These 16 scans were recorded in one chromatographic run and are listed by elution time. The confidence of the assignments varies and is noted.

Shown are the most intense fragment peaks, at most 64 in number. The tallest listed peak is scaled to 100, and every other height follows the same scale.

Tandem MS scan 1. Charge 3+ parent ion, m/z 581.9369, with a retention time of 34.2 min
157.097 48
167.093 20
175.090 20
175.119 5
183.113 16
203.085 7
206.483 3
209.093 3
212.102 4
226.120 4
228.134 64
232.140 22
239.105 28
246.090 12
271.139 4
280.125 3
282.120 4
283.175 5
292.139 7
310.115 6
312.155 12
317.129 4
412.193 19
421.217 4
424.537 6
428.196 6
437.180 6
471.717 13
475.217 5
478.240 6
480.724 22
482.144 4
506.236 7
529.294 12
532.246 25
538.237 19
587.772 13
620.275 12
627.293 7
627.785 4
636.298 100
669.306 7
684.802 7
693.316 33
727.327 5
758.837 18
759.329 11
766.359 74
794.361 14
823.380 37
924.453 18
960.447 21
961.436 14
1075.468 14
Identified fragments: no ion series assigned
Top candidate: no reliable match

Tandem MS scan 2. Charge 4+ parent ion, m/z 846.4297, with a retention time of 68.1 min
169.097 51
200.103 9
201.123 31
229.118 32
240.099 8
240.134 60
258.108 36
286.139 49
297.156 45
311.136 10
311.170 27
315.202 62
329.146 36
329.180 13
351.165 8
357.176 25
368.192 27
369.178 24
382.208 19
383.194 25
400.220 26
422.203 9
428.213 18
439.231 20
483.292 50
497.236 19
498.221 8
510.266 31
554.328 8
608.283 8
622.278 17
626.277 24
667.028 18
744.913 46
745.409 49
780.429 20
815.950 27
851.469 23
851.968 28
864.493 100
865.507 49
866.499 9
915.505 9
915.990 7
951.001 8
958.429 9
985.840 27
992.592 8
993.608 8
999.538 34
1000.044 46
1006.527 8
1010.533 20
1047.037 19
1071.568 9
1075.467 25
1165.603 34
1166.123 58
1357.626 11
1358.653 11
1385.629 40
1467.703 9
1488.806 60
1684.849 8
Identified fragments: y3+ (315.202) | y5+ (483.292) | y6+ (554.328) | y10+ (864.493) | y11+ (992.592) | y16+ (1488.806) | y16++ (744.913) | y17++ (780.429) | y18++ (815.950) | y19++ (851.469) | y20++ (915.505) | y22++ (999.538) | y32+++ (985.840) | b2+ (229.118) | b3+ (286.139) | b4+ (357.176) | b5+ (428.213) | b11+ (1075.467) | b15+ (1385.629) | a2+ (201.123) | a4+ (329.180) | a5+ (400.220) | a15+ (1357.626) | internal AP (169.097) | internal AQ (200.103) | internal EQ-H2O (240.099) | internal AAP (240.134) | internal EQ (258.108) | internal QPA (297.156) | internal AEQ-H2O (311.136) | internal AAPA (311.170) | internal AEQ (329.146) | internal QPAA (368.192) | internal PAAE (369.178) | internal PAAAA (382.208) | internal PAQAA (439.231) | internal PAAEQ (497.236) | internal PAQAAA (510.266) | y16++ isotope (745.409) | y19++ isotope (851.968) | y22++ isotope (1000.044)
Top candidate: VEGAAPAAEEQPAAAPAQAAAPAAEQKPAAAAPAPAK with a sodium ion in place of a proton (+21.982 Da); the site is not settled (low, 40%)

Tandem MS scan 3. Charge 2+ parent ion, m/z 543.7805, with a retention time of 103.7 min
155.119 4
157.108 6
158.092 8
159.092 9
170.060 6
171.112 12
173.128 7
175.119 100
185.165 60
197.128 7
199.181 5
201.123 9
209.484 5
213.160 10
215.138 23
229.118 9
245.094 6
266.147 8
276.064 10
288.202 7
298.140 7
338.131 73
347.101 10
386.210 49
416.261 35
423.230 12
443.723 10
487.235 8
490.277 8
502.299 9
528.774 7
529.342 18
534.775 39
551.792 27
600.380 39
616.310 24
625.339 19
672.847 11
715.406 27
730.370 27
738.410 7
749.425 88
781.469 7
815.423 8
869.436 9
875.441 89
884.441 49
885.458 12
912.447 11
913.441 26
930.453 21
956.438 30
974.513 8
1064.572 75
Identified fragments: y1+ (175.119) | y2+ (288.202) | y3+ (416.261) | y4+ (529.342) | y6+ (749.425) | y7++ (443.723) | y8++ (487.235) | b2+ (201.123) | b3+ (338.131) | b8+ (912.447) | y1-H2O+ (157.108) | y1-NH3+ (158.092) | y8-NH3+ (956.438) | a2+ (173.128) | a8+ (884.441) | p-H2O++ (534.775)
Top candidate: LSDYGLQLR + a sodium ion in place of a proton (+21.982 Da) (site open) (high, 90%)
Protein: Small ribosomal subunit protein uS4 (rpsD, O52759)
Organism: Pseudomonas aeruginosa

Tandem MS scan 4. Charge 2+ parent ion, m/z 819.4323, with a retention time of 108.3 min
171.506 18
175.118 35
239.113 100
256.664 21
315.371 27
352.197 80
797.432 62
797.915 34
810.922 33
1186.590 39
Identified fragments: y1+ (175.118) | y13+ (1186.590) | b2+ (239.113) | b3+ (352.197)
Top candidate: THLVSPAMAAAAAVNGR as its M+1 isotope (high, 85%)
Protein: 3-isopropylmalate dehydratase large subunit (leuC, Q9HZA3)
Organism: Pseudomonas aeruginosa

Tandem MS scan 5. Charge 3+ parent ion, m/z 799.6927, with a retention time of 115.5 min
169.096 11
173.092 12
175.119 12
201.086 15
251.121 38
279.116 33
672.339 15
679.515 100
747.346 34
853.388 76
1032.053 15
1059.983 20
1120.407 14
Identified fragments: y1+ (175.119) | y7+ (672.339) | y16++ (747.346) | y18++ (853.388) | y22++ (1059.983) | b2+ (279.116) | a2+ (251.121)
Top candidate: MFINADPDAGTSESPGIGGPTGQR, carrying a sodium ion in place of a proton (+21.982 Da) at an undetermined site (low, 40%)

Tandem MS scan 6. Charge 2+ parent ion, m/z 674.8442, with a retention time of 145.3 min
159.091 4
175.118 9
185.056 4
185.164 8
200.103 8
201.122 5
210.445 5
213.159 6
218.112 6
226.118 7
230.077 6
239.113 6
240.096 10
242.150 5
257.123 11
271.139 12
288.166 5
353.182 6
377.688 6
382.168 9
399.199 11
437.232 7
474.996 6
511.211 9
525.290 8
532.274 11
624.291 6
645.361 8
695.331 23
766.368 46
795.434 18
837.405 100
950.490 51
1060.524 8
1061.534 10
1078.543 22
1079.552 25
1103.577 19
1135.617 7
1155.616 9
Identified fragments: y2+ (218.112) | y5+ (511.211) | y6+ (624.291) | y7+ (695.331) | y8+ (766.368) | y9+ (837.405) | y10+ (950.490) | y11+ (1078.543) | b3+ (271.139) | b4+ (399.199) | b11+ (1060.524) | y2-H2O+ (200.103) | b4-NH3+ (382.168) | internal QL (242.150) | internal QQ (257.123) | b11+ isotope (1061.534) | y11+ isotope (1079.552)
Top candidate: AAQQLAAAIEAAAQ with a sodium ion in place of a proton (+21.982 Da) (unlocalised) (high, 90%)
Protein: Probable sugar-binding periplasmic protein (PA3190, Q9HZ48)
Organism: Pseudomonas aeruginosa

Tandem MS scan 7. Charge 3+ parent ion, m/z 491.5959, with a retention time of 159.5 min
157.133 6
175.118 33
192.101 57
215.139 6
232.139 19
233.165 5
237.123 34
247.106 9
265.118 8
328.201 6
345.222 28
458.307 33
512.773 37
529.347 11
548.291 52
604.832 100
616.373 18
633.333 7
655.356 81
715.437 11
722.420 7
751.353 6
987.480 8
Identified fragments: y1+ (175.118) | y2+ (232.139) | y3+ (345.222) | y4+ (458.307) | y5+ (529.347) | y6+ (616.373) | y7+ (715.437) | y10++ (512.773) | y11++ (548.291) | y12++ (604.832) | y13++ (655.356) | b2+ (265.118) | y3-NH3+ (328.201) | b2-H2O+ (247.106) | a2+ (237.123) | internal TL (215.139)
Top candidate: YTLAGTEVSALLGR with a sodium ion in place of a proton (+21.982 Da) (unlocalised) (high, 90%)
Protein: ATP synthase subunit beta (atpD, Q9HT20)
Organism: Pseudomonas aeruginosa

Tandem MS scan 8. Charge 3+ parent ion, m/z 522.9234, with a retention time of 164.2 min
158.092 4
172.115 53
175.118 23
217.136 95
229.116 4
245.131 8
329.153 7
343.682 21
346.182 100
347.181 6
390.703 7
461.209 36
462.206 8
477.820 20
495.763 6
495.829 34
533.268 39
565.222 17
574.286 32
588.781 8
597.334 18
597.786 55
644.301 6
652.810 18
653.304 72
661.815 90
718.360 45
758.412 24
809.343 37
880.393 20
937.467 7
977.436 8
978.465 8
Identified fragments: y1+ (175.118) | y3+ (346.182) | y4+ (461.209) | y5+ (574.286) | y7+ (758.412) | y10++ (533.268) | y11++ (597.786) | y12++ (661.815) | y13++ (718.360) | b2+ (245.131) | b7+ (809.343) | b8+ (880.393) | y1-NH3+ (158.092) | y3-NH3+ (329.153) | y11-H2O++ (588.781) | y12-H2O++ (652.810) | y12-NH3++ (653.304) | a2+ (217.136) | internal LD (229.116)
Top candidate: MLQEAVDALLDNGR with a sodium ion in place of a proton (+21.982 Da) (unlocalised) (high, 90%)
Protein: DNA-directed RNA polymerase subunit beta' (rpoC, Q9HWC9)
Organism: Pseudomonas aeruginosa

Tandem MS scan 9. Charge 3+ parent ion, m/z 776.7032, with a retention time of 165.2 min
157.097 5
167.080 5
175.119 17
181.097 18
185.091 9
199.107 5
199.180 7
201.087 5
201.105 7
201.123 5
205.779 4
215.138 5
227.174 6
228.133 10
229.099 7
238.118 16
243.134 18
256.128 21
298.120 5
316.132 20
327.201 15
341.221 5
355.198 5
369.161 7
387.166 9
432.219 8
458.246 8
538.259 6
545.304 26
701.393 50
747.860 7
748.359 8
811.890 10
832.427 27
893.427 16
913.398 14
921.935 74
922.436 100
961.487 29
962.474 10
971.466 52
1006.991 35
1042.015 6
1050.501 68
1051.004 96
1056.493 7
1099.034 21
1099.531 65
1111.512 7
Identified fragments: y1+ (175.119) | y3+ (432.219) | y4+ (545.304) | y6+ (701.393) | y7+ (832.427) | y8+ (961.487) | y13++ (747.860) | y14++ (811.890) | y15++ (893.427) | y16++ (921.935) | y17++ (971.466) | y18++ (1006.991) | y19++ (1050.501) | y20++ (1099.034) | b2+ (229.099) | b3+ (316.132) | b4+ (387.166) | y17-H2O++ (962.474) | b3-H2O+ (298.120) | b4-H2O+ (369.161) | a2+ (201.105) | internal VG (157.097) | internal PS-H2O (167.080) | internal PT-H2O (181.097) | internal PS (185.091) | internal PT (199.107) | internal TL (215.138) | internal AVG (228.133) | internal PSA-H2O (238.118) | internal PSA (256.128) | internal VLQ (341.221) | internal PSAV (355.198) | y13++ isotope (748.359) | y16++ isotope (922.436) | y19++ isotope (1051.004)
Top candidate: MPSAVGYQPTLAEEMGVLQER, carrying a sodium ion in place of a proton (+21.982 Da) at an undetermined site (high, 90%)
Protein: ATP synthase subunit beta (atpD, Q9HT20)
Organism: Pseudomonas aeruginosa

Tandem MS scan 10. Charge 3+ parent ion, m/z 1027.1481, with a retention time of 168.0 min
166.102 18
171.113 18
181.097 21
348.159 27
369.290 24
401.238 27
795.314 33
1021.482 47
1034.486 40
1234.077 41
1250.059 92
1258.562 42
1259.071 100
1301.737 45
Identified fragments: y4+ (401.238) | y9+ (1034.486) | y22++ (1234.077) | b23++ (1258.562) | b23-NH3++ (1250.059) | p-NH3+++ (1021.482) | b23++ isotope (1259.071)
Top candidate: QGAELNPPRPETFYTGGTEGYLDYPTLA with a sodium ion in place of a proton (+21.982 Da); the site is not settled (low, 40%)

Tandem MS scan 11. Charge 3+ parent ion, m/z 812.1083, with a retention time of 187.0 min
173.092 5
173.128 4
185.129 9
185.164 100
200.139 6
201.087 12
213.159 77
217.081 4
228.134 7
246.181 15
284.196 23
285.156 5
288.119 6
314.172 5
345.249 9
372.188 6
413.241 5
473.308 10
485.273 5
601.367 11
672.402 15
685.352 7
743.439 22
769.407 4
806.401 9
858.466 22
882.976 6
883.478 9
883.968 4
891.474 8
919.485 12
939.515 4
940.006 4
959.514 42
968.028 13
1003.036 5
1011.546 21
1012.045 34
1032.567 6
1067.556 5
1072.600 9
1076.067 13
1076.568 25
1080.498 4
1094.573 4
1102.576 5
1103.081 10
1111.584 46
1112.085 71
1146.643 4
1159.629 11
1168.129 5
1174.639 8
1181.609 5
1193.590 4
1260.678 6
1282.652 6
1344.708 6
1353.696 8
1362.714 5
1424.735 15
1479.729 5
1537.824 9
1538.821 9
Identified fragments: no ion series assigned
Top candidate: none found

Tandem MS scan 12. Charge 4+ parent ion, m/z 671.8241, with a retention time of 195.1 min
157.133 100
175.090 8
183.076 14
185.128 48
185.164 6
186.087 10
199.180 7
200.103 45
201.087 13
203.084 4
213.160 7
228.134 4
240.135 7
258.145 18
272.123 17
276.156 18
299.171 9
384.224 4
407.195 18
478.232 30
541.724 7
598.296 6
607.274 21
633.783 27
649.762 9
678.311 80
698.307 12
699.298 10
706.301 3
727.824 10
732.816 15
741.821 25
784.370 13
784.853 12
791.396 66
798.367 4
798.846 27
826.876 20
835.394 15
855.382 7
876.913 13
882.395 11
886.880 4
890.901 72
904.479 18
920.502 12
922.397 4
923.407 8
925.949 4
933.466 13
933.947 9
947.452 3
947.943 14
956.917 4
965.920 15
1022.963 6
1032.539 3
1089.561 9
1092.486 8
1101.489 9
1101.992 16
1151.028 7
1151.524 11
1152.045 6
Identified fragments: y2+ (276.156) | y3+ (407.195) | y4+ (478.232) | y5+ (607.274) | y6+ (678.311) | y7+ (791.396) | y8+ (904.479) | y9+ (1032.539) | y10+ (1089.561) | y16++ (886.880) | y17++ (922.397) | y18++ (965.920) | y21++ (1101.489) | y22++ (1151.028) | b2+ (185.128) | b4+ (384.224) | y2-H2O+ (258.145) | y18-H2O++ (956.917) | y21-H2O++ (1092.486) | a2+ (157.133) | internal AM-CO (175.090) | internal AE-H2O (183.076) | internal AN (186.087) | internal AQ (200.103) | internal AE (201.087) | internal AM (203.084) | internal QV (228.134) | internal AEA (272.123) | internal AQV (299.171) | y21++ isotope (1101.992) | y22++ isotope (1151.524)
Top candidate: AIAQVGTISANSDESIGQIIAEAMEK, carrying a calcium ion in place of two protons (+37.947 Da) at an undetermined site (high, 90%)
Protein: Chaperonin GroEL (groEL, P30718)
Organism: Pseudomonas aeruginosa

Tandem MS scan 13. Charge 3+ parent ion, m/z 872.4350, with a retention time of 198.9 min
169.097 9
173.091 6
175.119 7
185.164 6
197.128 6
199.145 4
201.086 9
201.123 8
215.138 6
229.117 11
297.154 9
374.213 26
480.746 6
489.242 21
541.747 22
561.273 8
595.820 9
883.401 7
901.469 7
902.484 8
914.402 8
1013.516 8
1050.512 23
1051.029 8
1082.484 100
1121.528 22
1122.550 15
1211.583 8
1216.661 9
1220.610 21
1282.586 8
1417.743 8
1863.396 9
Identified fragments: y1+ (175.119) | y3+ (374.213) | y4+ (489.242) | y7+ (914.402) | y9+ (1082.484) | y9++ (541.747) | y11+ (1282.586) | b2+ (201.086) | b11+ (1050.512) | b12+ (1121.528) | b13+ (1220.610) | a2+ (173.091) | internal PA (169.097) | internal VP (197.128) | internal TV (201.123) | internal TL (215.138)
Top candidate: AETTLGGELVGAVITVPAYFDDAQR and a sodium ion in place of a proton (+21.982 Da), position not fixed by the fragments (low, 40%)

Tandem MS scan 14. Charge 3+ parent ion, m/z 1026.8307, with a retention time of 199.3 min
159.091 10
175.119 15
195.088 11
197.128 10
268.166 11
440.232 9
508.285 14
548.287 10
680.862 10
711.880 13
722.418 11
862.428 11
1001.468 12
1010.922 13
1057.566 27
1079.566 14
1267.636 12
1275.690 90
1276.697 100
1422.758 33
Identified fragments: y1+ (175.119) | y4+ (508.285) | y6+ (722.418) | y9+ (1079.566) | y11+ (1275.690) | y12+ (1422.758) | y12++ (711.880) | b3-H2O+ (268.166) | internal PV (197.128) | y11+ isotope (1276.697)
Top candidate: ATIANMAPEYGATC(cam)GFFPVDEITLGYLR as its M+1 isotope (low, 60%)

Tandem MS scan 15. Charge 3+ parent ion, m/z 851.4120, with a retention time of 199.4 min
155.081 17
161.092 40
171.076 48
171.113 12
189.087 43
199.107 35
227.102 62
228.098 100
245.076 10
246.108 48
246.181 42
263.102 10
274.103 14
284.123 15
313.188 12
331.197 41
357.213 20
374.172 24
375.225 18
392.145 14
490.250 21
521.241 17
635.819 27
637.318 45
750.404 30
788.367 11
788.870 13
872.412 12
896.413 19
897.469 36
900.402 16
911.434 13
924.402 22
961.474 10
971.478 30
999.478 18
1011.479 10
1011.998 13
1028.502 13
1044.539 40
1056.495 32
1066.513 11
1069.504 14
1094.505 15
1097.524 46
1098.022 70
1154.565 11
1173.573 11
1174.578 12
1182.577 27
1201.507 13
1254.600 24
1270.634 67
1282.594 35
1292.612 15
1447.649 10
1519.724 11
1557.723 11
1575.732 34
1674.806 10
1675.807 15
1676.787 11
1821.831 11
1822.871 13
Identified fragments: y2+ (246.181) | y3+ (375.225) | y4+ (490.250) | y5+ (637.318) | y6+ (750.404) | y7+ (897.469) | y8+ (1044.539) | y9+ (1173.573) | y10+ (1270.634) | y10++ (635.819) | y13+ (1575.732) | y13++ (788.367) | y14+ (1674.806) | y15++ (911.434) | y19++ (1097.524) | y21++ (1182.577) | b2+ (189.087) | b3+ (246.108) | b13+ (1282.594) | y3-H2O+ (357.213) | y13-H2O+ (1557.723) | b2-H2O+ (171.076) | b3-H2O+ (228.098) | a2+ (161.092) | a13+ (1254.600) | internal GP (155.081) | internal GI (171.113) | internal PE-CO (199.107) | internal PE (227.102) | internal DE (245.076) | internal FD (263.102) | internal GDT (274.103) | internal PEF (374.172) | internal FDE (392.145) | internal PEFF (521.241) | y13++ isotope (788.870) | y19++ isotope (1098.022) | y9+ isotope (1174.578) | y14+ isotope (1675.807)
Top candidate: STGIGDTVFVGPEPEFFIFDEVK with a sodium ion in place of a proton (+21.982 Da); the site is not settled (high, 90%)
Protein: Glutamine synthetase (glnA, Q9HU65)
Organism: Pseudomonas aeruginosa

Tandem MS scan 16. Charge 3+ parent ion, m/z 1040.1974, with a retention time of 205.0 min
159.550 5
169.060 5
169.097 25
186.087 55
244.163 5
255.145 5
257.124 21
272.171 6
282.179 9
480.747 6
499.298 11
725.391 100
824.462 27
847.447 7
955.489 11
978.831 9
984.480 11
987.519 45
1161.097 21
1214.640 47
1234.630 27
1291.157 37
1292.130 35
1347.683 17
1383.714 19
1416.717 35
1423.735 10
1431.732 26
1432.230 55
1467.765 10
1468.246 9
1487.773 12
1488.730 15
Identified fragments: y2+ (272.171) | y4+ (499.298) | y6+ (725.391) | y7+ (824.462) | y8+ (987.519) | y11+ (1214.640) | y13+ (1416.717) | y24++ (1291.157) | y25++ (1347.683) | y27++ (1431.732) | b2+ (186.087) | b3+ (257.124) | y2-NH3+ (255.145) | b2-NH3+ (169.060) | internal AP (169.097) | internal PAL (282.179) | y27++ isotope (1432.230)
Top candidate: GQAPALNFEDVLLAGLASDGGLYVPENLPR with a sodium ion in place of a proton (+21.982 Da); the site is not settled (low, 40%)

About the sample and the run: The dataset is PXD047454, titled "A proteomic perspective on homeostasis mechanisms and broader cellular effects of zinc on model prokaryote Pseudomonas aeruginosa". Organism(s): Pseudomonas aeruginosa PAO1. The sample: material: cells; medium: M9 minimal medium; time: 16 h (mid-log phase). The proteins were cleaved with trypsin. For these measurements the instrument was Q Exactive.